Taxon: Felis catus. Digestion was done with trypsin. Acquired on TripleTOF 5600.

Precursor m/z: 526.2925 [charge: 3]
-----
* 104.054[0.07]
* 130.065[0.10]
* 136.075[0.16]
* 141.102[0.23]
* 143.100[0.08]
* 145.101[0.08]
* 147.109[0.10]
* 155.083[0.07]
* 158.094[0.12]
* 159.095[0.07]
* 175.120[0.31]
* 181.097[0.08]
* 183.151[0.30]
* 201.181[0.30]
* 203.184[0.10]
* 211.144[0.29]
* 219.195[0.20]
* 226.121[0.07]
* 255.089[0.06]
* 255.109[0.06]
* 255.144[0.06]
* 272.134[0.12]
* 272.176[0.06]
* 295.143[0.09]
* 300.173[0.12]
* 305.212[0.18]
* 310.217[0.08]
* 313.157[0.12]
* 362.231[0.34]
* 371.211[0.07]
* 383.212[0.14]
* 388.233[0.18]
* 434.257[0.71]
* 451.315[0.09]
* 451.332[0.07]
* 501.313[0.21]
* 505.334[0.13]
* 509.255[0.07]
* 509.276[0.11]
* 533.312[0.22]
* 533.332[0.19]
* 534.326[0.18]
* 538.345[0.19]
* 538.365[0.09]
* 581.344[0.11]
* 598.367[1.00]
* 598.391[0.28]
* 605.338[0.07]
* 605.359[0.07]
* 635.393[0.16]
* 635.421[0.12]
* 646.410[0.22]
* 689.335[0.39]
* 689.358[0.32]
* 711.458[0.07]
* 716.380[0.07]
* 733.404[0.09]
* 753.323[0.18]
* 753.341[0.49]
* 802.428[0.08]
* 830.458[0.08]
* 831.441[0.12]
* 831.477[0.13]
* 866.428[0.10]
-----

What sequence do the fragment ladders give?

Converting the precursor at m/z 526.2925 (3+) to neutral mass gives 1575.856 Da.

From the C-terminus, the y series, with water plus one proton (19.018) as its origin:
y1 175.120: +156.102 = R
y3 388.233: +213.113 = possibly G + R, or N + V
y4 501.313: +113.080 = L/I
y5 598.367: +97.054 = P
y6 711.458: +113.091 = L/I
From: last y ion; to: whole peptide (MH+); difference: 865.40 = a gap (residues unknown)

Start at 1.007 (a proton) and follow the b series from the N-terminus:
b1 362.231: +361.224 = G with the terminal +304.21
b2 509.276: +147.045 = M(+15.99)
b4 753.341: +244.065 = possibly D + E
b5 866.428: +113.087 = L/I

What the steps support is [+304.2054]-GM[+15.9949]<gap 244.065>LLPL<gap 213.113>R; they leave the rest open. L stands for leucine or isoleucine, which have the same mass.

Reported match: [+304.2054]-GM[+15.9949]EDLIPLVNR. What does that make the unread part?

ED weighs 244.070, for the gap of 244.065.
VN weighs 213.111, for the gap of 213.113.
The whole peptide comes to 1575.860 Da, against 1575.856 measured.

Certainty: 99%
Fragment ions: {"y1": 175.12, "y3": 388.23, "y4": 501.31, "y5": 598.37, "y6": 711.46, "b1": 362.23, "b2": 509.28, "b4": 753.34, "b5": 866.43, "y1-NH3": 158.09, "y2-NH3": 272.13, "y3-NH3": 371.21, "y5-NH3": 581.34, "b5-CH4SO": 802.43, "internal PLV": 310.22, "Imm-M": 104.05, "whole tag": 305.21}